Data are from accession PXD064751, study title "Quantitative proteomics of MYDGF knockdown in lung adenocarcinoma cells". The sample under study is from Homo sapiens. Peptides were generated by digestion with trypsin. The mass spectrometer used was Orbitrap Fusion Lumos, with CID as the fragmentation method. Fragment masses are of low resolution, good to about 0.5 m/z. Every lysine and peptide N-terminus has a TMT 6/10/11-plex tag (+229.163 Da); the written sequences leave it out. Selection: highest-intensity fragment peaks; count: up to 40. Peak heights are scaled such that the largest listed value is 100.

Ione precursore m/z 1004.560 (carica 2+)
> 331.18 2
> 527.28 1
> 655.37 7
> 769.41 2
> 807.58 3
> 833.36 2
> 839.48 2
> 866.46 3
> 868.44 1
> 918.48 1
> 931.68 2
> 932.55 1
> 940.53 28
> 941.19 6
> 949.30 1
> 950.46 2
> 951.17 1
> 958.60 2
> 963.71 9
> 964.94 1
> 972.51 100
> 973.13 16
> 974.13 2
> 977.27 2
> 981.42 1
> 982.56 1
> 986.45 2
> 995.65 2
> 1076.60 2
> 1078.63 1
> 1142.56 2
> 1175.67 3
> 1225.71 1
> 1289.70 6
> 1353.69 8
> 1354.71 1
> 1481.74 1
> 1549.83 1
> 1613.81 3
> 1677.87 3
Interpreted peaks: b1 at 331.18, b3 at 527.28, b4 at 655.37, y4 at 833.36, y12++ at 839.48, b6 at 866.46, b7 at 963.71, prec-H2O++ at 995.65, b8 at 1076.60, y7 at 1142.56, b9 at 1175.67, y9 at 1353.69, y9 iso1 at 1354.71, y12 at 1677.87
Top hit: TPVQPNPIVYM[Oxidation]M[Oxidation]K
P(correct): 0.99
Mods: oxidation on M11 and oxidation on M12
Theoretical neutral mass: 2007.0939 Da
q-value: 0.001
Protein match: NADH dehydrogenase [ubiquinone] 1 beta subcomplex subunit 10 (NDUFB10, O96000)
Location: 17-29
Taxon: Homo sapiens
Measured neutral mass: 2007.105 Da